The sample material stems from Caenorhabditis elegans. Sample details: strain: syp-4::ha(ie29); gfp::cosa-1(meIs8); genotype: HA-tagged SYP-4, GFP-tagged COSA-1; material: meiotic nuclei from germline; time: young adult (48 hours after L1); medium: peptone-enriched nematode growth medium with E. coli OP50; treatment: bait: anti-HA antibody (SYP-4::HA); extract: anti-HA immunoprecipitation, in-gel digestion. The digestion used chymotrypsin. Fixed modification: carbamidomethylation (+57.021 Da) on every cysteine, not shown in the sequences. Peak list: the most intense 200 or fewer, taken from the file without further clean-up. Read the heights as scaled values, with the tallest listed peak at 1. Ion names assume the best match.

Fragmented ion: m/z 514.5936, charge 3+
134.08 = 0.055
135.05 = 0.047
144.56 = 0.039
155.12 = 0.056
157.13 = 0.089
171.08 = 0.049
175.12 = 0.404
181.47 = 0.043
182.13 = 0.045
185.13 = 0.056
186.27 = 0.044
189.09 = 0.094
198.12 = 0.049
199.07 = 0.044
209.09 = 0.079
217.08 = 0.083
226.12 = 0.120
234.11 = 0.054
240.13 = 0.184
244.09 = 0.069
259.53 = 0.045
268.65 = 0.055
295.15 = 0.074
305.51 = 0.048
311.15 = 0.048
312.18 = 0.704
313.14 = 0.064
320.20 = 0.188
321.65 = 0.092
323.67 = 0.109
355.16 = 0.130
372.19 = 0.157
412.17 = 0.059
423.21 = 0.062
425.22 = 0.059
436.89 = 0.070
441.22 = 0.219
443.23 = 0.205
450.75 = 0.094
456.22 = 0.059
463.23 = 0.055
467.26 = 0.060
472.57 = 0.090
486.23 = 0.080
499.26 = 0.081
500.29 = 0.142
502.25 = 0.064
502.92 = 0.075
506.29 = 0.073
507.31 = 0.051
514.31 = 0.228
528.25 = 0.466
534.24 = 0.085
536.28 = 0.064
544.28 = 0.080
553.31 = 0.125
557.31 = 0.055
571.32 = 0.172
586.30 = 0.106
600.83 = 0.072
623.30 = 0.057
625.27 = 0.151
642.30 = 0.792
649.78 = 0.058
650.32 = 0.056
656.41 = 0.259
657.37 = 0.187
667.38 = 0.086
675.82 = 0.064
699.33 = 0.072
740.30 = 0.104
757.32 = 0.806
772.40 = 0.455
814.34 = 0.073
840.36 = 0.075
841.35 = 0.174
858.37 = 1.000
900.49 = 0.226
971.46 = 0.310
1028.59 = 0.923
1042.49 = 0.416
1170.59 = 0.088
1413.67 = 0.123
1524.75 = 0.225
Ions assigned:
- 157.13: AI-CO internal
- 175.12: y1
- 185.13: AI internal
- 189.09: TD-CO internal
- 199.07: TD-H2O internal
- 217.08: TD internal
- 226.12: b2-NH3
- 244.09: NE internal
- 295.15: y2-NH3
- 312.18: y2
- 313.14: y5-NH3++
- 321.65: y5++
- 355.16: b3-NH3
- 372.19: b3
- 423.21: y3-H2O
- 441.22: y3
- 443.23: NEKA internal
- 450.75: b8++
- 486.23: y8++
- 500.29: b4
- 528.25: y4
- 553.31: b5-H2O
- 571.32: b5
- 625.27: y5-NH3
- 642.30: y5
- 650.32: y11++
- 667.38: b6-NH3
- 675.82: b12-NH3++
- 740.30: y6-NH3
- 757.32: y6
- 840.36: y7-H2O
- 841.35: y7-NH3
- 858.37: y7
- 900.49: b8
- 971.46: y8
- 1042.49: y9
- 1170.59: y10
- 1413.67: y12
Peptide matches:
1. KNEKAITDNSEHR, almost certain
Theoretical neutral mass: 1540.7594 Da
Intensity explained: 62%
Protein match: Small ribosomal subunit protein uS10 (rps-20, Q8WQA8)
Location: 6-18
Neutral mass: 1540.759 Da
Residues the ladder does not order: none